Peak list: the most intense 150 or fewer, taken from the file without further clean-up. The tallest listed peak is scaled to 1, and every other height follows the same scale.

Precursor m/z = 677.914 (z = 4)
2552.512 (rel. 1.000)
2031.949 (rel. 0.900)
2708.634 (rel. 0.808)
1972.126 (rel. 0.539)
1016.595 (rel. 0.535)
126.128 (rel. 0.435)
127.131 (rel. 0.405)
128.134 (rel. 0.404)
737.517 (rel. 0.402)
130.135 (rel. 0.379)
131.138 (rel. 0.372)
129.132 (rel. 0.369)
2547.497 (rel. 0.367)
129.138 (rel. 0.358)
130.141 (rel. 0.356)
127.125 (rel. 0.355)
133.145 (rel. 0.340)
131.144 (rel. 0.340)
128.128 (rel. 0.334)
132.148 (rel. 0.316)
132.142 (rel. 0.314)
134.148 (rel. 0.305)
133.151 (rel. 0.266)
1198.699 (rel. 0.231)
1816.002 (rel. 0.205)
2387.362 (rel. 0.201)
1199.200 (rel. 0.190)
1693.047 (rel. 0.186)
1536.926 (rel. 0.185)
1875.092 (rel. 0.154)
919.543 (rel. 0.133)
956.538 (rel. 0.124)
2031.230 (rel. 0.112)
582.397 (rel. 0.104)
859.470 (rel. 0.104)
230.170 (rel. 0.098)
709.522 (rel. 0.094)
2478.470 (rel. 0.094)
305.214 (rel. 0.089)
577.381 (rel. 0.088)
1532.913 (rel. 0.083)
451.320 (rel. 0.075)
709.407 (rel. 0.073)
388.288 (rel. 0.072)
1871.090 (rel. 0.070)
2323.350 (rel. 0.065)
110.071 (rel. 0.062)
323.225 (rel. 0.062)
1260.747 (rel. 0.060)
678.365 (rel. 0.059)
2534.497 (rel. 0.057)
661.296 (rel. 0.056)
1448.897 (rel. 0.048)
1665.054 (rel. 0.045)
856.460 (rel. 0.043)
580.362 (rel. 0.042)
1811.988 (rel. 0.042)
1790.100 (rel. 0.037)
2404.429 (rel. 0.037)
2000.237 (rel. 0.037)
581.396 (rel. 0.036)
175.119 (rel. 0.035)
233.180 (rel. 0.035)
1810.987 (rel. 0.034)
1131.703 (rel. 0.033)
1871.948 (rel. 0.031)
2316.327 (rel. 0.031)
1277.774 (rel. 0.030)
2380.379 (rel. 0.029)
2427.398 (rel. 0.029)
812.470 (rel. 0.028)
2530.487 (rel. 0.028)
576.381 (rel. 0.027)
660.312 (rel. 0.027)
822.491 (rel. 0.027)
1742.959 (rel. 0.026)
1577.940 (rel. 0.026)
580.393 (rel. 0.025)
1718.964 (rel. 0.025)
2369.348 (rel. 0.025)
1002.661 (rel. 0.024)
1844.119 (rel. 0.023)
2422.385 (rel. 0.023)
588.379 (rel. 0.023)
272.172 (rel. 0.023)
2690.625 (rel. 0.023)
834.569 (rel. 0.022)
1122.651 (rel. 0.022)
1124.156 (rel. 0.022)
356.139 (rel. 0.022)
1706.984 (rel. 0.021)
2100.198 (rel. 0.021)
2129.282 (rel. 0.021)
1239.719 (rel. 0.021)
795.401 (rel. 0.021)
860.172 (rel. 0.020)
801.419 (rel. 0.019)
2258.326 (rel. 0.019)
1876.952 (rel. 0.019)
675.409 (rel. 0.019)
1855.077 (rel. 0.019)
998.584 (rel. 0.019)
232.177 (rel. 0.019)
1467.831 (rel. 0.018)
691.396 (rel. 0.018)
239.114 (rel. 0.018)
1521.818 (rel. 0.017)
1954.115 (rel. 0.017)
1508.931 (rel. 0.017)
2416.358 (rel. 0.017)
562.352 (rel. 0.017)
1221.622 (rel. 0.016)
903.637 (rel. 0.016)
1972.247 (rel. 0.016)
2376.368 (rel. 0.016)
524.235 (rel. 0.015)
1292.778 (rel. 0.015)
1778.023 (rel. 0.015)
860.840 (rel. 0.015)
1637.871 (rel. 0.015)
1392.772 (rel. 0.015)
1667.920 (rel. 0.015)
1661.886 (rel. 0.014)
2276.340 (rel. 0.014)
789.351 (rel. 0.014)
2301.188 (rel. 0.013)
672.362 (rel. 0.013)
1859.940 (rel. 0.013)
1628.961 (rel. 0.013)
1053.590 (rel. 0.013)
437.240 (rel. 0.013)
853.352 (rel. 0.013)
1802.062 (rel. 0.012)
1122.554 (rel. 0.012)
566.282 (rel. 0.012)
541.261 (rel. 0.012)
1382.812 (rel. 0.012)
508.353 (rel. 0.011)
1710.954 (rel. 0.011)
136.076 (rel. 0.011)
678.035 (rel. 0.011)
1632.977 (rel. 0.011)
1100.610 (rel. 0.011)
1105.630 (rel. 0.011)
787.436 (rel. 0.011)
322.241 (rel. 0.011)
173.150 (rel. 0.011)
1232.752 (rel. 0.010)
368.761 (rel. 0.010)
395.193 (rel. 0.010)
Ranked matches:
1) (tmtpro)-K(tmtpro)PPAEEK(tmtpro)PPLEEK(tmtpro), probability 99%
PTMs: a TMTpro tag on the N-terminus, a TMTpro tag on K1, a TMTpro tag on K7 and a TMTpro tag on K13; Formula: C99[13C]28H210N20[15N]8O34; Intensity explained: 60%; Bonds covered: 12 of 12; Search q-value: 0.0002; Source protein: Protein piccolo (Pclo, Q9JKS6); Species: Rattus norvegicus; Precursor neutral mass: 2707.627 Da; Order not fixed by the main ion series: none
Fragment assignments:
2708.634 parent
1972.126 y12
1016.595 y6
126.128 reporter
127.131 reporter
128.134 reporter
737.517 b1
130.135 reporter
131.138 reporter
129.132 reporter
129.138 reporter
130.141 reporter
127.125 reporter
133.145 reporter
131.144 reporter
128.128 reporter
132.148 reporter
132.142 reporter
134.148 reporter
133.151 reporter
1693.047 b7
919.543 y5
956.538 int(PPAEEK(tmtpro))
709.522 a1
305.214 intact tag
451.320 y1
709.407 y3
1260.747 b6
1448.897 y7
1665.054 a7
580.362 y2
1790.100 b8
2000.237 b10
1131.703 b5
822.491 y4
1577.940 y8
1002.661 b4
834.569 b2
1706.984 y9
2129.282 b11
2258.326 b12
998.584 y6-H2O
691.396 y3-H2O
1954.115 y12-H2O
562.352 y2-H2O
1972.247 a10
524.235 int(PPAEE)
1778.023 y10
437.240 int(PPLE)
566.282 int(PPLEE)
1232.752 a6
395.193 int(PPAE)

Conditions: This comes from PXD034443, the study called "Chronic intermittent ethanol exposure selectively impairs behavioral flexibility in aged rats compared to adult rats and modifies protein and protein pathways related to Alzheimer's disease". Taxonomy: Rattus norvegicus. Sample details: material: hippocampus; time: young adult (8 weeks old at start); tmt mix: ethanol gavage and water gavage rats; fraction: 6. Proteolysis: trypsin. The instrument used was Q Exactive HF.